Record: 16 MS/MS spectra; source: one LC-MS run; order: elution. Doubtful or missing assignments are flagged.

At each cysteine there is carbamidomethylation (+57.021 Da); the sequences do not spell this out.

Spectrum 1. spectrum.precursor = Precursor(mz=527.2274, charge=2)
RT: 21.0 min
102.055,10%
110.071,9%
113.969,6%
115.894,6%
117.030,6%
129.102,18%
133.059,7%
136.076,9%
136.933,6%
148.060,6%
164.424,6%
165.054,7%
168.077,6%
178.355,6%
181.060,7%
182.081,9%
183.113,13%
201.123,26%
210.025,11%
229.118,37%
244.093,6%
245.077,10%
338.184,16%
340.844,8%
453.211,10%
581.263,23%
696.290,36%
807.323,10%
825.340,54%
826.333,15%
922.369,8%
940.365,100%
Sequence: IDEN[Deamidated]QDRY [98%]
Modified residues: deamidation on N4
Molecular formula: C43H64N12O19
Calculated monoisotopic mass: 1052.4411 Da
Precursor mass error: -0.8 ppm
Intensity explained: 72%
Cleavages seen: 7 of 7
Annotated peaks: [(182.081, "y1 +Y"), (338.184, "y2 +R"), (453.211, "y3 +D"), (581.263, "y4 +Q"), (696.290, "y5 +N[Deamidated]"), (825.340, "y6 +E"), (940.365, "y7 +D"), (229.118, "b2 +ID"), (807.323, "y6-18"), (922.369, "y7-18"), (201.123, "a2"), (244.093, "int N[Deamidated]Q"), (245.077, "int DE"), (102.055, "imm(E)"), (136.076, "imm(Y)")]

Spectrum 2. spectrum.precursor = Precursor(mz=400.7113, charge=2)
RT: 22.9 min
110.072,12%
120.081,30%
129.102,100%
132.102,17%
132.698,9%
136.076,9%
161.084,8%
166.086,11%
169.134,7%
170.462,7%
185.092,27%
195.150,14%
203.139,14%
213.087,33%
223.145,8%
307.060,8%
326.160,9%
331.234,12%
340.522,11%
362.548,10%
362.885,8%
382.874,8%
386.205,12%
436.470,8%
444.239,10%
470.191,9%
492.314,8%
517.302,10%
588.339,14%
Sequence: PDADAKAL [99%]
Modified residues: none
Molecular formula: C34H57N9O13
Calculated monoisotopic mass: 799.4076 Da
Precursor mass error: +0.6 ppm
Intensity explained: 35%
Cleavages seen: 5 of 7
Annotated peaks: [(132.102, "y1 +L"), (203.139, "y2 +A"), (331.234, "y3 +K"), (517.302, "y5 +DA"), (588.339, "y6 +A"), (213.087, "b2 +PD"), (470.191, "b5 +ADA"), (326.160, "b7-18^2"), (185.092, "a2"), (386.205, "int ADAK")]

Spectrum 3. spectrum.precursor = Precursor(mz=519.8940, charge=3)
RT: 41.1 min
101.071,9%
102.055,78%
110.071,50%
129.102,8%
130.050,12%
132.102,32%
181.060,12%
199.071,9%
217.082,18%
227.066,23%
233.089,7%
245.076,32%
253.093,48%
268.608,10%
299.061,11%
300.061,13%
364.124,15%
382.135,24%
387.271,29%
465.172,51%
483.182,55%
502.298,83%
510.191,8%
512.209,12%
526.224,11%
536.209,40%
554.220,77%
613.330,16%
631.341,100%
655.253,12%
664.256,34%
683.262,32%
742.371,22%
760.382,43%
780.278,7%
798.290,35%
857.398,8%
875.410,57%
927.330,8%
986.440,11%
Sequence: HDETAQ[Deamidated]DEEDRVL [99%]
Modified residues: deamidation on Q6
Molecular formula: C62H96N18O29
Calculated monoisotopic mass: 1556.6591 Da
Precursor mass error: +0.7 ppm
Intensity explained: 92%
Cleavages seen: 11 of 12
Annotated peaks: [(132.102, "y1 +L"), (387.271, "y3 +RV"), (502.298, "y4 +D"), (631.341, "y5 +E"), (760.382, "y6 +E"), (875.410, "y7 +D"), (253.093, "b2 +HD"), (382.135, "b3 +E"), (483.182, "b4 +T"), (554.220, "b5 +A"), (683.262, "b6 +Q[Deamidated]"), (798.290, "b7 +D"), (927.330, "b8 +E"), (664.256, "b11^2 +EDR"), (613.330, "y5-18"), (742.371, "y6-18"), (857.398, "y7-18"), (986.440, "y8-18"), (364.124, "b3-18"), (465.172, "b4-18"), (233.089, "b4-18^2"), (536.209, "b5-18"), (268.608, "b5-18^2"), (780.278, "b7-18"), (655.253, "b11-18^2"), (526.224, "a5"), (217.082, "int DE-28"), (227.066, "int DE-18"), (245.076, "int DE"), (102.055, "imm(E)"), (110.071, "imm(H)")]

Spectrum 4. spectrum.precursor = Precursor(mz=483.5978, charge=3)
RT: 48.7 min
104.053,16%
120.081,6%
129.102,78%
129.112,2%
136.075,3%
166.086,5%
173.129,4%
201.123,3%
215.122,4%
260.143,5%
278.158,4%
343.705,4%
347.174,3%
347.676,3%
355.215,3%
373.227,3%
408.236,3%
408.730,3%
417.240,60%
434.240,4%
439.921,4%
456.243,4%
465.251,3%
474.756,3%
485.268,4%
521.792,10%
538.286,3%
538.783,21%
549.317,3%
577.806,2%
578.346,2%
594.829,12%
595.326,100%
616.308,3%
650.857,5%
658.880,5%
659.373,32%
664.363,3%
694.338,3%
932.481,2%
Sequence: MKLQN[Deamidated]QRGGRIF [99%]
Modified residues: deamidation on N5
Molecular formula: C62H105N21O17S
Calculated monoisotopic mass: 1447.7718 Da
Precursor mass error: -0.2 ppm
Intensity explained: 63%
Cleavages seen: 7 of 11
Annotated peaks: [(166.086, "y1 +F"), (549.317, "y5"), (417.240, "y7^2 +QR"), (474.756, "y8^2 +N[Deamidated]"), (538.783, "y9^2 +Q"), (595.326, "y10^2 +L"), (659.373, "y11^2 +K"), (439.921, "y11^3"), (260.143, "b2 +MK"), (373.227, "b3 +L"), (616.308, "b5 +QN[Deamidated]"), (408.730, "y7-17^2"), (650.857, "y11-17^2"), (355.215, "b3-18"), (485.268, "int KLQN[Deamidated]"), (104.053, "imm(M)"), (120.081, "imm(F)"), (129.112, "imm(R)")]

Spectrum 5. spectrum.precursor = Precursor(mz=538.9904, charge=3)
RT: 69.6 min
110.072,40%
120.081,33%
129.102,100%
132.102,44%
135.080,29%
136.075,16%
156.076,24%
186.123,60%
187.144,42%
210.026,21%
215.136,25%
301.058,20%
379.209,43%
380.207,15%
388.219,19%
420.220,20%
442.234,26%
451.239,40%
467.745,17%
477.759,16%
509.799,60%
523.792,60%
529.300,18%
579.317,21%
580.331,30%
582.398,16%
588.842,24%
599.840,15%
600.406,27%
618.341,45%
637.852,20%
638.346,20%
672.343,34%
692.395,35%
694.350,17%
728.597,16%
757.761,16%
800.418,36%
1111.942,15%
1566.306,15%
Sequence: TLRDEGKTIAIGKVL selected as M+1 [99%]
Modified residues: none
Molecular formula: C71H128N20O22
Calculated monoisotopic mass: 1612.9512 Da
Intensity explained: 32%
Cleavages seen: 9 of 14
Annotated peaks: [(132.102, "y1 +L"), (600.406, "y6"), (215.136, "b2 +TL"), (186.123, "b3^2 +R"), (672.343, "b6 +DEG"), (800.418, "b7 +K"), (451.239, "b8^2 +T"), (599.840, "b11^2 +IAI"), (692.395, "b13^2 +GK"), (442.234, "b8-18^2"), (187.144, "a2")]

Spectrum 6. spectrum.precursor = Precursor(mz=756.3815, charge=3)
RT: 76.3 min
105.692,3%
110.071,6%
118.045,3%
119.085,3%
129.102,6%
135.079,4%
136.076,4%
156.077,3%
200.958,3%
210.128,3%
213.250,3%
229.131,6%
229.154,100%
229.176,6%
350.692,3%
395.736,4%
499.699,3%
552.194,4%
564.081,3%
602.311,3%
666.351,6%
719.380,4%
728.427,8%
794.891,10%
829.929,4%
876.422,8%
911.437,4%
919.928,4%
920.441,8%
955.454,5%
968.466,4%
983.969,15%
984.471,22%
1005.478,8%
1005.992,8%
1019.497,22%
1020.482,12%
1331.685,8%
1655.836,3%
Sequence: AGPGVTHVIVREDPCYSAGAPL selected as M+1 [90%]
Modified residues: only the fixed ones
Molecular formula: C99H156N28O31S
Calculated monoisotopic mass: 2265.1212 Da
Intensity explained: 66%
Cleavages seen: 8 of 21
Annotated peaks: [(229.154, "y2 +PL"), (719.380, "b8"), (1331.685, "b13"), (666.351, "b13^2"), (794.891, "b15^2 +PC"), (876.422, "b16^2 +Y"), (919.928, "b17^2 +S"), (955.454, "b18^2 +A"), (983.969, "b19^2 +G"), (1019.497, "b20^2 +A"), (602.311, "b7-18"), (911.437, "b17-17^2"), (110.071, "imm(H)"), (136.076, "imm(Y)"), (984.471, "b19^2 iso1")]

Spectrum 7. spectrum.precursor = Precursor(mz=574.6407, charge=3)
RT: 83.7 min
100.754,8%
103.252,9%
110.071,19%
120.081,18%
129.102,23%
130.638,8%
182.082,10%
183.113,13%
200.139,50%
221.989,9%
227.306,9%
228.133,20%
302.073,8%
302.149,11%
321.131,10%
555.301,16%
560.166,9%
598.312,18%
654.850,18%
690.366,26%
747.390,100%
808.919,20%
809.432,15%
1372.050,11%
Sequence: NLNAINRCPLPRPW selected as M+1 [90%]
Modified residues: only the fixed ones
Molecular formula: C76H121N25O19S
Calculated monoisotopic mass: 1719.8991 Da
Intensity explained: 57%
Cleavages seen: 6 of 13
Annotated peaks: [(302.149, "y2 +PW"), (555.301, "y4 +PR"), (598.312, "y9^2"), (654.850, "y10^2 +I"), (690.366, "y11^2 +A"), (747.390, "y12^2 +N"), (228.133, "b2 +NL"), (200.139, "a2")]

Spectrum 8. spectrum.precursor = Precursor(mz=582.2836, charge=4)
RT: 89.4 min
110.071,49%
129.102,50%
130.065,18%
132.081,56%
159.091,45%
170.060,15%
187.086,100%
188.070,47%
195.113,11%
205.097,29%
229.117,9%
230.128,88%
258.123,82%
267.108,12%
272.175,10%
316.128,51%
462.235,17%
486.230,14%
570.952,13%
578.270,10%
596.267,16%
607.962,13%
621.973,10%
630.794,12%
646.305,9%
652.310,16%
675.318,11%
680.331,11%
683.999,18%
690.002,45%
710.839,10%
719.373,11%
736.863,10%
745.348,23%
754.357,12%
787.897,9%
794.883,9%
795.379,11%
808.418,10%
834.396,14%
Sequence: AWLDEHTLVTTSHDASVKEW selected as M+1 [99%]
Modified residues: none
Molecular formula: C104H153N27O34
Calculated monoisotopic mass: 2324.1073 Da
Intensity explained: 65%
Cleavages seen: 11 of 19
Annotated peaks: [(205.097, "y1 +W"), (462.235, "y3 +KE"), (719.373, "y6 +ASV"), (834.396, "y7 +D"), (630.794, "y11^2"), (680.331, "y12^2 +V"), (736.863, "y13^2 +L"), (570.952, "y15^3 +HT"), (652.310, "y17^3 +DE"), (690.002, "y18^3 +L"), (258.123, "b2 +AW"), (486.230, "b4 +LD"), (621.973, "b17^3"), (187.086, "y1-18"), (316.128, "y2-18"), (794.883, "b14-18^2"), (230.128, "a2"), (229.117, "int LD"), (267.108, "int EH"), (110.071, "imm(H)"), (159.091, "imm(W)"), (795.379, "b14-18^2 iso1")]

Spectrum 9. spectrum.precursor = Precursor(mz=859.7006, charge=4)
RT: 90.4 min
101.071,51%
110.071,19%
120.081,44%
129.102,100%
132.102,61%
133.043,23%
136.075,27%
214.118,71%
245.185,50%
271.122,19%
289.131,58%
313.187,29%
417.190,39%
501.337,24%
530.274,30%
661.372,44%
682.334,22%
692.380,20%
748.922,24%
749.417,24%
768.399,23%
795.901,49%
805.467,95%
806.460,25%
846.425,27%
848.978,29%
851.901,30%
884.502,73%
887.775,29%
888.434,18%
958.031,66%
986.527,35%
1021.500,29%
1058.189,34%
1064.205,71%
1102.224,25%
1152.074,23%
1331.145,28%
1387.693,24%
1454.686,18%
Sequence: VNVSKGQVAKKEDLISAFGTDDQTEICKQIL selected as M+1 [98%]
Modified residues: only the fixed ones
Molecular formula: C148H248N40O51S
Calculated monoisotopic mass: 3433.7763 Da
Intensity explained: 70%
Cleavages seen: 16 of 30
Annotated peaks: [(132.102, "y1 +L"), (245.185, "y2 +I"), (501.337, "y4 +KQ"), (661.372, "y5 +C"), (214.118, "b2 +VN"), (313.187, "b3 +V"), (692.380, "b13^2"), (748.922, "b14^2 +L"), (805.467, "b15^2 +I"), (848.978, "b16^2 +S"), (884.502, "b17^2 +A"), (958.031, "b18^2 +F"), (986.527, "b19^2 +G"), (768.399, "b22^3 +TDD"), (887.775, "b25^3 +QTE"), (1387.693, "b26^2 +I"), (1021.500, "b28^3 +CK"), (1064.205, "b29^3 +Q"), (289.131, "int CK"), (417.190, "int CKQ"), (530.274, "int ICKQ"), (101.071, "imm(Q)"), (120.081, "imm(F)"), (133.043, "imm(C(cam))"), (749.417, "b14^2 iso1")]

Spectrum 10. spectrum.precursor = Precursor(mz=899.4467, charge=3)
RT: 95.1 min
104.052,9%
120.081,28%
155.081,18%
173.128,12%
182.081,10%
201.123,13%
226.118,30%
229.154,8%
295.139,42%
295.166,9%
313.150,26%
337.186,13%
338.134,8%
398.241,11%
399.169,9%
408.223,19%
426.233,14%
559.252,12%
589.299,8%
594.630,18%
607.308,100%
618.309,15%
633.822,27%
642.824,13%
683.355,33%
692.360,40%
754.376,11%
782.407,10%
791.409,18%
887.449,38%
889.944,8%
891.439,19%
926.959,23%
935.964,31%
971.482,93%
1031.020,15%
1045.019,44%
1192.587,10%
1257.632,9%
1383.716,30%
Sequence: YRPSFVHPGAATVPTMSAAFPGASLY selected as M+1 [90%]
Modified residues: none
Molecular formula: C125H183N31O34S
Calculated monoisotopic mass: 2694.3264 Da
Intensity explained: 82%
Cleavages seen: 9 of 25
Annotated peaks: [(182.081, "y1 +Y"), (295.166, "y2 +L"), (607.308, "y6"), (754.376, "y7 +F"), (887.449, "b7"), (642.824, "b12^2"), (1383.716, "b13 +V"), (692.360, "b13^2"), (791.409, "b15^2 +PT"), (935.964, "b18^2 +MSA"), (971.482, "b19^2 +A"), (1045.019, "b20^2 +F"), (1257.632, "b25^2"), (589.299, "y6-18"), (633.822, "b12-18^2"), (683.355, "b13-18^2"), (782.407, "b15-18^2"), (891.439, "b17-18^2"), (926.959, "b18-18^2"), (1192.587, "b24-17^2"), (155.081, "int PG"), (173.128, "int TV-28"), (201.123, "int TV"), (226.118, "int PGA"), (313.150, "int PGAS"), (426.233, "int PGASL"), (559.252, "int PTMSAA"), (104.052, "imm(M)"), (120.081, "imm(F)")]

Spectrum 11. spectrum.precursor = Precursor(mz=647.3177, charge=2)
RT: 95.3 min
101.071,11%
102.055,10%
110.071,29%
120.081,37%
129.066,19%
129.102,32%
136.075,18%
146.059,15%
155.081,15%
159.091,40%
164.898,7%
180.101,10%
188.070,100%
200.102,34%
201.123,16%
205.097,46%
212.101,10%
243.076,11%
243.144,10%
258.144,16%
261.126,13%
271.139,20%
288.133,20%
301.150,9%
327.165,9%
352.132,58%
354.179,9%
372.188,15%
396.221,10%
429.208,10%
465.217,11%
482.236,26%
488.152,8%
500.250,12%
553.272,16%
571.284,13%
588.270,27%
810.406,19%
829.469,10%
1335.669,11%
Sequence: AGAATGAALGSLM[Oxidation]W selected as M+1 [99%]
Modified residues: oxidation on M13
Molecular formula: C56H89N15O18S
Calculated monoisotopic mass: 1291.6231 Da
Intensity explained: 55%
Cleavages seen: 10 of 13
Annotated peaks: [(205.097, "y1 +W"), (352.132, "y2 +M[Oxidation]"), (465.217, "y3 +L"), (129.066, "b2 +AG"), (200.102, "b3 +A"), (271.139, "b4 +A"), (372.188, "b5 +T"), (429.208, "b6 +G"), (500.250, "b7 +A"), (571.284, "b8 +A"), (288.133, "y2-64"), (354.179, "b5-18"), (482.236, "b7-18"), (553.272, "b8-18"), (810.406, "b11-18"), (101.071, "a2"), (243.144, "a4"), (201.123, "int SL"), (258.144, "int LGS"), (261.126, "int LM[Oxidation]"), (301.150, "int GAAT"), (159.091, "imm(W)")]

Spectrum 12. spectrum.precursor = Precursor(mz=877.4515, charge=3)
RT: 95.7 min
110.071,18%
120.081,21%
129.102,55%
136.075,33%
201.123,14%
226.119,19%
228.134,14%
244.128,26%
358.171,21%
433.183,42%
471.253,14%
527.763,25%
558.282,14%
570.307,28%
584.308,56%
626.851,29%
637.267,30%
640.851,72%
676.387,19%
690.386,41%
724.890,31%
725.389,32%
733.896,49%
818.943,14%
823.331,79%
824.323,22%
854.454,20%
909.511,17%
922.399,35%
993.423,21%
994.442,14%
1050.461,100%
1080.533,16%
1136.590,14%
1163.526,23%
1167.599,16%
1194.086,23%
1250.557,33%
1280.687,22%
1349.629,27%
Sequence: DKNISPRENILVSLGAVGEGFHNY selected as M+1 [99%]
Modified residues: none
Molecular formula: C116H181N33O37
Calculated monoisotopic mass: 2628.3296 Da
Intensity explained: 81%
Cleavages seen: 15 of 23
Annotated peaks: [(433.183, "y3 +HNY"), (637.267, "y5 +GF"), (823.331, "y7 +GE"), (922.399, "y8 +V"), (993.423, "y9 +A"), (1050.461, "y10 +G"), (1163.526, "y11 +L"), (1250.557, "y12 +S"), (1349.629, "y13 +V"), (1136.590, "y21^2"), (244.128, "b2 +DK"), (358.171, "b3 +N"), (471.253, "b4 +I"), (558.282, "b5 +S"), (527.763, "b9^2"), (1167.599, "b10 +I"), (584.308, "b10^2"), (1280.687, "b11 +L"), (640.851, "b11^2"), (690.386, "b12^2 +V"), (733.896, "b13^2 +S"), (818.943, "b15^2 +LG"), (854.454, "b16^2 +A"), (226.119, "b2-18"), (724.890, "b13-18^2"), (725.389, "b13-17^2"), (201.123, "int IS"), (228.134, "int NI"), (110.071, "imm(H)"), (120.081, "imm(F)"), (136.075, "imm(Y)")]

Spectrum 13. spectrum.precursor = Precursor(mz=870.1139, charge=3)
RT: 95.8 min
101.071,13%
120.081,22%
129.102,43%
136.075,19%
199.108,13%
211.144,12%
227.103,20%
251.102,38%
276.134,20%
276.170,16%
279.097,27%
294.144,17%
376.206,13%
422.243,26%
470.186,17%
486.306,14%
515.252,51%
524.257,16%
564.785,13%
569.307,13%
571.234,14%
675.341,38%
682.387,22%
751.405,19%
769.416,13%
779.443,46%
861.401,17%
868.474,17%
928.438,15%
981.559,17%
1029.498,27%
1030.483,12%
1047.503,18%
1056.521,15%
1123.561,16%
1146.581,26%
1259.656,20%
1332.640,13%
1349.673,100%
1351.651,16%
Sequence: DYPKQTQVSVLPEGGETPLFKQF [99%]
Modified residues: none
Molecular formula: C120H182N28O37
Calculated monoisotopic mass: 2607.3221 Da
Precursor mass error: -0.8 ppm
Intensity explained: 81%
Cleavages seen: 11 of 22
Annotated peaks: [(294.144, "y2 +QF"), (422.243, "y3 +K"), (569.307, "y4 +F"), (682.387, "y5 +L"), (779.443, "y6 +P"), (1123.561, "y10"), (1349.673, "y12 +PE"), (675.341, "y12^2"), (279.097, "b2 +DY"), (861.401, "b7"), (1047.503, "b9 +VS"), (524.257, "b9^2"), (1146.581, "b10 +V"), (1259.656, "b11 +L"), (276.134, "y2-18"), (1332.640, "y12-17"), (1029.498, "b9-18"), (1030.483, "b9-17"), (515.252, "b9-18^2"), (564.785, "b10-18^2"), (251.102, "a2"), (199.108, "int TP"), (211.144, "int LP"), (227.103, "int PE"), (276.170, "int FK"), (470.186, "int PEGGE"), (486.306, "int PLFK"), (571.234, "int PEGGET"), (101.071, "imm(Q)"), (120.081, "imm(F)"), (136.075, "imm(Y)")]

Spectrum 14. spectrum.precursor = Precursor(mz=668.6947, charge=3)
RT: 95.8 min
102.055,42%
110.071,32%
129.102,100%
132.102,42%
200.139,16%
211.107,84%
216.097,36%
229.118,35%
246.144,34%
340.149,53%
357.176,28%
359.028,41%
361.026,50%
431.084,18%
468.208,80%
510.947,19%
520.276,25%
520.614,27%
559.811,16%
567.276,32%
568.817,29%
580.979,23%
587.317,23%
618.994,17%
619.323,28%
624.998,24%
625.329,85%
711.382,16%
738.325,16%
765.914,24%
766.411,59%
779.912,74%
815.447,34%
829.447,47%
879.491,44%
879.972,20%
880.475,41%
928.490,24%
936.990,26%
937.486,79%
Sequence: LN[Ammonia-loss]EQVKAIKELGDHVTNL [60%]; alternatively LNEQ[Ammonia-loss]VKAIKELGDHVTNL [10%]
Too few site-determining ions to place the modification firmly.
Annotated peaks for the leading candidate: [(132.102, "y1 +L"), (246.144, "y2 +N"), (211.107, "b2 +LN[Ammonia-loss]"), (340.149, "b3 +E"), (468.208, "b4 +Q"), (567.276, "b5 +V"), (766.411, "b7 +KA"), (879.491, "b8 +I"), (568.817, "b10^2 +KE"), (711.382, "b13^2 +LGD"), (779.912, "b14^2 +H"), (829.447, "b15^2 +V"), (879.972, "b16^2 +T"), (936.990, "b17^2 +N"), (229.118, "y2-17"), (937.486, "y17-17^2"), (559.811, "b10-18^2"), (200.139, "int KA"), (216.097, "int TN"), (357.176, "int EQV"), (102.055, "imm(E)"), (110.071, "imm(H)"), (880.475, "b16^2 iso1")]

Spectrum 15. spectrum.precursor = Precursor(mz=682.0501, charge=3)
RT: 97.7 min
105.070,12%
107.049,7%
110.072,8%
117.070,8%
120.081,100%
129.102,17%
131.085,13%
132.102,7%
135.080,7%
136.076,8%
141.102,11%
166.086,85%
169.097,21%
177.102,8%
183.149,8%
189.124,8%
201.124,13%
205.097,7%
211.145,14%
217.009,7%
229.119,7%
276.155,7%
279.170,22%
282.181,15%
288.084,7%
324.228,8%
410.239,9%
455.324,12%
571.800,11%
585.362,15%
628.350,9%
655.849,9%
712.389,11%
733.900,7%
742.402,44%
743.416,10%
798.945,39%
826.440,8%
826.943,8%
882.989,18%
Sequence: KKELGLTEQDIIDLPALF selected as M+1 [90%]
Modified residues: none
Molecular formula: C94H155N21O29
Calculated monoisotopic mass: 2042.1300 Da
Intensity explained: 67%
Cleavages seen: 7 of 17
Annotated peaks: [(166.086, "y1 +F"), (279.170, "y2 +L"), (129.102, "b2^2 +KK"), (571.800, "b10^2"), (628.350, "b11^2 +I"), (742.402, "b13^2 +ID"), (798.945, "b14^2 +L"), (882.989, "b16^2 +PA"), (141.102, "int PA-28"), (169.097, "int PA"), (183.149, "int LP-28"), (201.124, "int DI-28"), (211.145, "int LP"), (229.119, "int DI"), (282.181, "int LPA"), (120.081, "imm(F)")]

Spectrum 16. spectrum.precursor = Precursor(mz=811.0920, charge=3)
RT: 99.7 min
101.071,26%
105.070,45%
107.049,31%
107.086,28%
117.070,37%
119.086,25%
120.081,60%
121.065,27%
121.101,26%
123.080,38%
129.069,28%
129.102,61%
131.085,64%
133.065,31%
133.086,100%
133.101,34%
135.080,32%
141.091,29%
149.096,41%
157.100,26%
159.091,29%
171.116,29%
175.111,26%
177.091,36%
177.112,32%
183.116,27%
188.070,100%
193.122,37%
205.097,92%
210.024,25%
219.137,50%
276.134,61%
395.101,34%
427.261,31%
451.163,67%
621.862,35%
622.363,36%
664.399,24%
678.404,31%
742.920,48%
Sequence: KGAAVKLADFGLAIEVEGEQQAW selected as M+1 [85%]
Modified residues: none
Molecular formula: C110H172N28O34
Calculated monoisotopic mass: 2429.2591 Da
Intensity explained: 27%
Cleavages seen: 6 of 22
Annotated peaks: [(205.097, "y1 +W"), (276.134, "y2 +A"), (427.261, "b5"), (621.862, "b13^2"), (678.404, "b14^2 +I"), (742.920, "b15^2 +E"), (120.081, "b3-18^2"), (101.071, "imm(Q)"), (159.091, "imm(W)"), (622.363, "b13^2 iso1")]

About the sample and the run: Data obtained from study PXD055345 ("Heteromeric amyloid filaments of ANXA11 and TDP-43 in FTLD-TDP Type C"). This one is from Homo sapiens. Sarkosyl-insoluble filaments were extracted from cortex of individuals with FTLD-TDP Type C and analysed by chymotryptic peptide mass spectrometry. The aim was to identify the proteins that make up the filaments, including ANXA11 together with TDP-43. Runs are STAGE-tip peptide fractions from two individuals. Proteolytic enzyme: chymotrypsin. Acquired on Q Exactive Plus with HCD.